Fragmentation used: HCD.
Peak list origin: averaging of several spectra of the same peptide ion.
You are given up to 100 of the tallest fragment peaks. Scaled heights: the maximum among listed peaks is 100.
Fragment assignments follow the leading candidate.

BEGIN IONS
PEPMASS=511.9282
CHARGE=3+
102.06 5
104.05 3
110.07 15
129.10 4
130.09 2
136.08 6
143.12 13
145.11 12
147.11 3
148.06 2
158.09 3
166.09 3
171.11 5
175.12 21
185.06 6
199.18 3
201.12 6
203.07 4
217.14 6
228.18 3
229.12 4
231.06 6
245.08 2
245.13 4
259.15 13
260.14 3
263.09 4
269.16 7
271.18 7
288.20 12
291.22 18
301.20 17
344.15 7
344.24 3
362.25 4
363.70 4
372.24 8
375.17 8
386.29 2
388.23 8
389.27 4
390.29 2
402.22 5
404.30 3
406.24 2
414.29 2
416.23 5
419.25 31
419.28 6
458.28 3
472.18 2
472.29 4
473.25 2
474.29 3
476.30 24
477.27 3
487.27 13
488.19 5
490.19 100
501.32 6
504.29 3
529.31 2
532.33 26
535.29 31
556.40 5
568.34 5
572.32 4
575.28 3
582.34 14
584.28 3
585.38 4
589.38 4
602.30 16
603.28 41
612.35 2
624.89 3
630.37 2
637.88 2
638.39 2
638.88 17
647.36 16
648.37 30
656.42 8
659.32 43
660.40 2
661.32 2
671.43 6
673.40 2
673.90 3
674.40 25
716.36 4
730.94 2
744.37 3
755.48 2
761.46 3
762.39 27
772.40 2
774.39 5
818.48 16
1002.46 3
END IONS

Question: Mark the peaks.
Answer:
175.12 y1 +R
288.20 y2 +L
419.25 y3 +M
532.33 y4 +I
647.36 y5 +D
762.39 y6 +D
259.15 b1 +(itraq4)-N
372.24 b2 +L
487.27 b3 +D
602.30 b4 +D
659.32 b5 +G
772.40 b6 +I
1002.46 b8 +DD
158.09 y1-NH3
271.18 y2-NH3
402.22 y3-NH3
744.37 y6-H2O
584.28 b4-H2O
344.24 a2
344.15 int. LDD
473.25 int. DIML
104.05 immonium M
145.11 tag ion

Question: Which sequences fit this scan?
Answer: (itraq4)-NLDDGIDDIMLR [0.99]

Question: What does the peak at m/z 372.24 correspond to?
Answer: m/z 372.24 is identified as b2, representing the first 2 residues (NL), charge 1+.

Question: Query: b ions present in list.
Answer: b1, b2, b3, b4, b5, b6 and b8.

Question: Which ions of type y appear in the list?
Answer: y1, y2, y3, y4, y5 and y6.